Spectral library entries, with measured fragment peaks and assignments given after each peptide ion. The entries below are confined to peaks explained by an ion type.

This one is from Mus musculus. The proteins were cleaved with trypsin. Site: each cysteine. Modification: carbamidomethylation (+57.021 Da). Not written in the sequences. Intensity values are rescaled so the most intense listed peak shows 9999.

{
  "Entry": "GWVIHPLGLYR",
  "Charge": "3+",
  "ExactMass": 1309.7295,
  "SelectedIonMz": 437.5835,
  "peaks": [[110.072, 4928, "H immonium"], [136.075, 329, "Y immonium"], [158.093, 263, "y1-NH3"], [159.091, 691, "W immonium"], [175.118, 788, "y1"], [216.113, 4940, "a2"], [244.108, 3254, "b2"], [350.218, 2058, "int VIH"], [359.716, 1294, "y6^2"], [428.246, 2150, "y7^2"], [508.287, 1350, "y4"], [534.318, 287, "y9^2"], [621.371, 1074, "y5"], [718.424, 9999, "y6"], [855.479, 982, "y7"]]
}
How sure: 0.98

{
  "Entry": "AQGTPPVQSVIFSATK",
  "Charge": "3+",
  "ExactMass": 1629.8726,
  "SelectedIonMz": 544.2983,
  "peaks": [[101.071, 5574, "Q immonium"], [120.081, 3281, "F immonium"], [129.102, 6636, "y1-H2O"], [130.086, 1955, "y1-NH3"], [147.112, 5118, "y1"], [183.076, 3703, "b2-NH3"], [200.102, 7079, "b2"], [230.150, 1453, "y2-H2O"], [248.159, 3683, "y2"], [257.124, 1666, "b3"], [282.180, 2750, "int SVI-H2O"], [294.181, 5467, "int PPV"], [300.189, 1673, "int SVI"], [301.188, 1541, "y3-H2O"], [319.197, 2153, "y3"], [325.187, 2088, "int PVQ"], [340.160, 2198, "b4-H2O"], [341.143, 1706, "b4-NH3"], [358.171, 3847, "b4"], [406.227, 6693, "y4"], [422.239, 3859, "int PPVQ"], [455.223, 5110, "b5"], [481.768, 1597, "y9-H2O^2"], [552.276, 3648, "b6"], [553.296, 9999, "y5"], [633.337, 1580, "b7-H2O"], [637.362, 5717, "y12^2"], [651.345, 3396, "b7"], [666.384, 9138, "y6"], [765.449, 2526, "y7"], [852.477, 7296, "y8"], [980.545, 2256, "y9"]]
}
How sure: 0.99

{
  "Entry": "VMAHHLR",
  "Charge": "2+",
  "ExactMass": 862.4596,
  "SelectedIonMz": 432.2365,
  "peaks": [[104.053, 362, "M immonium"], [110.072, 1702, "H immonium"], [112.087, 2582, "R-NH3 immonium"], [157.109, 553, "y1-H2O"], [158.093, 715, "y1-NH3"], [175.119, 9999, "y1"], [203.121, 1883, "a2"], [231.116, 774, "b2"], [281.663, 1800, "y4^2"], [288.203, 468, "y2"], [317.184, 750, "y5^2"], [382.701, 1415, "y6^2"], [408.233, 406, "y3-NH3"], [425.262, 1473, "y3"], [562.322, 1181, "y4"], [633.358, 2765, "y5"], [764.397, 931, "y6"]]
}
How sure: 0.99

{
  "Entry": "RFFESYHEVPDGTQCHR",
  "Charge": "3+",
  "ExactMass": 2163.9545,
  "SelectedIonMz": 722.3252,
  "peaks": [[101.072, 290, "Q immonium"], [102.055, 388, "E immonium"], [110.072, 5746, "H immonium"], [120.081, 404, "F immonium"], [136.076, 1110, "Y immonium"], [157.109, 150, "y1-H2O"], [175.119, 1401, "y1"], [213.087, 234, "int PD"], [267.108, 376, "int HE"], [312.180, 257, "y2"], [379.673, 330, "y6^2"], [437.188, 139, "y7^2"], [472.216, 259, "y3"], [476.710, 258, "y8-H2O^2"], [484.224, 5268, "b7^2"], [485.711, 1878, "y8^2"], [540.242, 319, "b8-NH3^2"], [548.746, 9999, "b8^2"], [580.287, 445, "b4"], [589.271, 140, "b9-H2O^2"], [589.775, 169, "b9-NH3^2"], [598.279, 2016, "b9^2"], [600.270, 283, "y4"], [649.314, 168, "b5-H2O"], [667.318, 596, "b5"], [701.319, 136, "y5"], [704.328, 543, "b11^2"], [716.324, 149, "precursor-H2O^3"], [758.335, 3032, "y6"], [802.389, 1266, "a6"], [813.367, 210, "b6-NH3"], [830.382, 4848, "b6"], [873.361, 871, "y7"], [952.416, 286, "y8-H2O"], [953.391, 604, "y8-NH3"], [967.438, 630, "b7"], [970.415, 9535, "y8"], [1069.490, 1159, "y9"], [1096.487, 993, "b8"], [1195.557, 626, "b9"], [1198.538, 720, "y10"]]
}
How sure: 0.99

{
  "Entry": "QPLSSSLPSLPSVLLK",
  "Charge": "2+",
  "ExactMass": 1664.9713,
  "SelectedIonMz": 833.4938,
  "peaks": [[101.071, 1044, "a1"], [129.102, 3515, "y1-H2O"], [130.086, 1116, "y1-NH3"], [147.113, 2942, "y1"], [167.081, 1142, "int PS-H2O"], [173.129, 1789, "int LS-CO"], [183.112, 843, "int LS-H2O"], [183.149, 857, "int PL-CO"], [185.092, 1131, "int PS"], [185.165, 3051, "int VL-CO"], [199.180, 1249, "int LL-CO"], [201.123, 1838, "int LS"], [208.108, 1715, "b2-H2O"], [209.091, 881, "b2-NH3"], [211.144, 1021, "int PL"], [213.160, 1686, "int VL"], [226.118, 788, "b2"], [227.174, 865, "int LL"], [260.196, 2269, "y2"], [266.150, 981, "int PSV-H2O"], [280.165, 892, "int PLS-H2O"], [284.160, 760, "int PSV"], [298.175, 578, "int PLS"], [322.178, 1355, "b3-NH3"], [339.204, 1222, "b3"], [373.281, 1121, "y3"], [397.243, 1540, "int LPSV"], [408.224, 691, "b4-H2O"], [409.207, 5825, "b4-NH3"], [510.330, 860, "int PSVLL"], [581.326, 1071, "int PSLPSV"], [656.434, 5292, "y6"], [695.377, 1820, "b7-H2O"], [824.487, 5947, "precursor-H2O^2"], [824.988, 6557, "precursor-NH3^2"], [879.453, 621, "b9-H2O"], [953.602, 9999, "y9"], [992.541, 2086, "b10-H2O"], [1066.684, 1139, "y10"], [1153.729, 1380, "y11"], [1176.617, 731, "b12-H2O"], [1240.741, 1133, "y12"], [1327.782, 1092, "y13"], [1388.775, 947, "b14-H2O"]]
}
How sure: 0.99

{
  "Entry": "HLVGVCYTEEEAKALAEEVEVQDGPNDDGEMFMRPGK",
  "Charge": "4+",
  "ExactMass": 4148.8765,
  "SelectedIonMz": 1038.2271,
  "peaks": [[101.071, 2079, "Q immonium"], [102.055, 1458, "E immonium"], [110.072, 5128, "H immonium"], [120.081, 1578, "F immonium"], [129.102, 3641, "y1-H2O"], [136.076, 1797, "Y immonium"], [147.112, 1218, "y1"], [200.139, 1065, "int AK"], [223.155, 5894, "a2"], [228.134, 1236, "int VQ"], [251.150, 9999, "b2"], [301.186, 2822, "y3"], [330.127, 815, "int EEA"], [332.207, 3108, "b3-H2O"], [350.220, 2358, "b3"], [457.289, 1809, "y4"], [506.309, 2153, "b5"], [526.752, 1678, "y9^2"], [584.266, 798, "y10^2"], [588.330, 1616, "y5"], [666.338, 1345, "b6"], [735.399, 2237, "y6"], [747.327, 1916, "y13^2"], [775.838, 6574, "y14^2"], [794.374, 1999, "b14^2"], [829.395, 1330, "b7"], [833.352, 1355, "y15^2"], [850.916, 1561, "b15^2"], [866.431, 1857, "y7"], [886.431, 1139, "b16^2"], [888.867, 960, "y16-NH3^2"], [897.383, 1423, "y16^2"], [930.436, 1097, "b8"], [946.923, 964, "y17^2"], [950.952, 1277, "b17^2"], [1006.481, 1146, "b18-H2O^2"], [1015.484, 3283, "b18^2"], [1033.966, 1358, "precursor-NH3^4"], [1034.219, 1421, "precursor-NH3^4+i"], [1052.499, 3486, "y9"], [1059.485, 1336, "b9"], [1060.970, 720, "y19^2"], [1065.013, 810, "b19^2"], [1065.513, 1539, "b19^2+i"], [1129.539, 2779, "b20^2"], [1167.516, 2070, "y10"], [1170.570, 688, "b21-NH3^2"], [1179.071, 791, "b21^2"], [1188.537, 1374, "b10"], [1215.534, 804, "y32^3"], [1225.535, 1922, "y22^2"], [1282.568, 2144, "y11"], [1300.584, 2910, "y35^3"], [1317.585, 3536, "b11"], [1388.618, 2965, "b12"], [1396.594, 978, "y12"], [1493.652, 1649, "y13"], [1550.683, 3148, "y14"], [1665.677, 1756, "y15"], [1793.742, 756, "y16"]]
}
How sure: 0.99